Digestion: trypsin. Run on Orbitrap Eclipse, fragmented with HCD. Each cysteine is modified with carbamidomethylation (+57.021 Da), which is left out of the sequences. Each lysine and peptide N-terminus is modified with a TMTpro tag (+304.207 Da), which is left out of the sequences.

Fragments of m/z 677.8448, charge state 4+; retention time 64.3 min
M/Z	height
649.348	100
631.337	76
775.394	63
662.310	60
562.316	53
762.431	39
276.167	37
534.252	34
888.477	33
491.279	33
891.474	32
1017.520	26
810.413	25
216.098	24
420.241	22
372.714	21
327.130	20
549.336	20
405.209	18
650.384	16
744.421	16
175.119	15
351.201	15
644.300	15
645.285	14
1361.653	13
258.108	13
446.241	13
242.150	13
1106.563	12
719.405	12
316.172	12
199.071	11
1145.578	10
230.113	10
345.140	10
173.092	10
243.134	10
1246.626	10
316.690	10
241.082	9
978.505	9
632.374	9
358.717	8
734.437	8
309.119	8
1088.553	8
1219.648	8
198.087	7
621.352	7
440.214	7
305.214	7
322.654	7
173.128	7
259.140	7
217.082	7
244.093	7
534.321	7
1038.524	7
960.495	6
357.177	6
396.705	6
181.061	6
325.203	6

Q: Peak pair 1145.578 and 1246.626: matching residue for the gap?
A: Delta = 101.048; match: threonine (T) (residue mass 101.048).

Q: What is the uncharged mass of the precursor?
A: Take the m/z, subtract 1.00728, multiply what remains by 4, and you get 2707.350 Da.

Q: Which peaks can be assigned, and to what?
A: 175.119 [y_1 +R]; 276.167 [y_2 +T]; 405.209 [y_3 +E]; 534.252 [y_4 +E]; 662.310 [y_5 +Q]; 775.394 [y_6 +L]; 888.477 [y_7 +L]; 1017.520 [y_8 +E]; 1145.578 [y_9 +Q]; 1246.626 [y_10 +T]; 1361.653 [y_11 +D]; 420.241 [b_1 +D]; 491.279 [b_2 +A]; 562.316 [b_3 +A]; 649.348 [b_4 +S]; 762.431 [b_5 +L]; 891.474 [b_6 +E]; 978.505 [b_7 +S]; 1106.563 [b_8 +Q]; 1219.648 [b_9 +L]; 259.140 [y_2-NH3]; 644.300 [y_5-H2O]; 645.285 [y_5-NH3]; 322.654 [y_5-H2O++]; 631.337 [b_4-H2O]; 744.421 [b_5-H2O]; 960.495 [b_7-H2O]; 1088.553 [b_8-H2O]; 534.321 [a_3]; 621.352 [a_4]; 734.437 [a_5]; 198.087 [int(SQ-H2O)]; 199.071 [int(ES-H2O)]; 216.098 [int(SQ)]; 217.082 [int(ES)]; 230.113 [int(TQ)]; 242.150 [int(QL)]; 243.134 [int(LE)]; 244.093 [int(QD)]; 258.108 [int(QE)]; 327.130 [int(ESQ-H2O)]; 345.140 [int(ESQ)]; 357.177 [int(LQD)]; 305.214 [cleaved tag]

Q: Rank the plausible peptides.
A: DAASLESQLQDTQELLQEETR (prob. 0.99)

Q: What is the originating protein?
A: Myosin-10 (MYH10, P35580), residues 1309 to 1329.